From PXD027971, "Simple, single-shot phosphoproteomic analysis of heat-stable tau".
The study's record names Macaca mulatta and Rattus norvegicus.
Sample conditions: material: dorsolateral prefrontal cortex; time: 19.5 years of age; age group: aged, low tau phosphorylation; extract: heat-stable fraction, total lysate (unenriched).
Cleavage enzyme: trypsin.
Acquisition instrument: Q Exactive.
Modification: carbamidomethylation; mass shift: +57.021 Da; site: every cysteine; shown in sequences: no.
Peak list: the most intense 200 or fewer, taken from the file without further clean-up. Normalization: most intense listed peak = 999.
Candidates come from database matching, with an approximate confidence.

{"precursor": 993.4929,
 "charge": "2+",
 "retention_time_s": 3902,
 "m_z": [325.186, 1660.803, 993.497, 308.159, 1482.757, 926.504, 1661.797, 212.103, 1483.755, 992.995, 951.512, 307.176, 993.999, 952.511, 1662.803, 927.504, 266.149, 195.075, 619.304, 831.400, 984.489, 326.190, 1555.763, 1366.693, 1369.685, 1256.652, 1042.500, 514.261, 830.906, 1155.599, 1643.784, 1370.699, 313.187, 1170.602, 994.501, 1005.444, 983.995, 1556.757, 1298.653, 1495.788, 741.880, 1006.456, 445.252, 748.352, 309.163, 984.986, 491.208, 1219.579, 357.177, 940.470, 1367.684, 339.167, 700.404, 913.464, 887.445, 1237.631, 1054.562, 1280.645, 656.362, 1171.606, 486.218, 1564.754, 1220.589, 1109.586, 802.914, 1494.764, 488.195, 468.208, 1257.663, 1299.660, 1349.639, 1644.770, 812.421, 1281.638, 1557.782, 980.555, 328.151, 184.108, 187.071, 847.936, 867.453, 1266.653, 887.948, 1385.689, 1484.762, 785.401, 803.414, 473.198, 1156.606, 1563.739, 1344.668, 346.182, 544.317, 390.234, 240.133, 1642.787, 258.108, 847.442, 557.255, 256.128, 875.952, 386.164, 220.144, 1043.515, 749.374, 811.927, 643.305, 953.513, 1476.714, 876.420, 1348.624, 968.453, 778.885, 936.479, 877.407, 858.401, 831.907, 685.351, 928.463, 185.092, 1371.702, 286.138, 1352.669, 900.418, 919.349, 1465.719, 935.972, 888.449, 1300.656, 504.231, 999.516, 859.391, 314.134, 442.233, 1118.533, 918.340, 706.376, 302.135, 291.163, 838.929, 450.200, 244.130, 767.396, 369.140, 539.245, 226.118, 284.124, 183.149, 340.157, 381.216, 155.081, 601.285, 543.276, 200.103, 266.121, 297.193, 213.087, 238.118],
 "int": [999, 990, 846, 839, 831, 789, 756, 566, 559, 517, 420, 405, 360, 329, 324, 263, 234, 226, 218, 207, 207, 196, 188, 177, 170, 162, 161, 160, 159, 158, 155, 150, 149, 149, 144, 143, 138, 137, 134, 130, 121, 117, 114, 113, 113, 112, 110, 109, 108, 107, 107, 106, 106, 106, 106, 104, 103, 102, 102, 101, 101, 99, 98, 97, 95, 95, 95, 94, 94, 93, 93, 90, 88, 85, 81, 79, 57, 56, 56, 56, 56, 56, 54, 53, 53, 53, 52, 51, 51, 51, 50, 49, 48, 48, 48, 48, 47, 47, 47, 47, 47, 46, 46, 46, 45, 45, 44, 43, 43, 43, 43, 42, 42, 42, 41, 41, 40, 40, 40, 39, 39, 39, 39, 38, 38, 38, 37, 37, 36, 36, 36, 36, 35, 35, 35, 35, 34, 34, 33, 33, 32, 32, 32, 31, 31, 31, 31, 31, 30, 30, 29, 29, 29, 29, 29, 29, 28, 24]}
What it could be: {"ATTTEPETTQPEGVVVNGR": "99%"}
Elemental formula: C82H136N24O33; Theoretical neutral mass: 1984.9702 Da; Precursor mass error: +0.5 ppm; Bonds covered: 10 of 18; Protein match: Adducin 2 (ADD2, F7CGX1); Neutral mass: 1984.971 Da
Peaks accounted for: y14+ (1482.757), y9+ (926.504), y14+ iso1 (1483.755), y9+ iso1 (927.504), parent-H2O++ (984.489), y12+ (1256.652), y11+ (1155.599), internal VVN (313.187), y14++ (741.880), y4+ (445.252), parent-H2O++ iso1 (984.986), b4-H2O+ (357.177), y7+ (700.404), y10+ (1054.562), b5-H2O+ (486.218), y12+ iso1 (1257.663), y8-NH3+ (812.421), internal TEP (328.151), y13+ (1385.689), y14+ iso2 (1484.762), y11+ iso1 (1156.606), y3+ (346.182), y5+ (544.317), internal PETTQ (557.255), b3-H2O+ (256.128), internal EGV (286.138), y14-NH3+ (1465.719), b5+ (504.231), internal PEG (284.124), b2-H2O+ (155.081), b6+ (601.285)
Apparently also in the isolation window: NPLPSKETIEQEKQAGES, 2+, precursor 992.99. Ions: b2+ (212.103), b3+ (325.186), y5+ (491.208), y6+ (619.304), b8+ (867.453), y9+ (1005.444), b10+ (1109.586), y10+ (1118.533), y11+ (1219.579), b11+ (1237.631), y12+ (1348.624), y13+ (1476.714), y14+ (1563.739), y15+ (1660.803)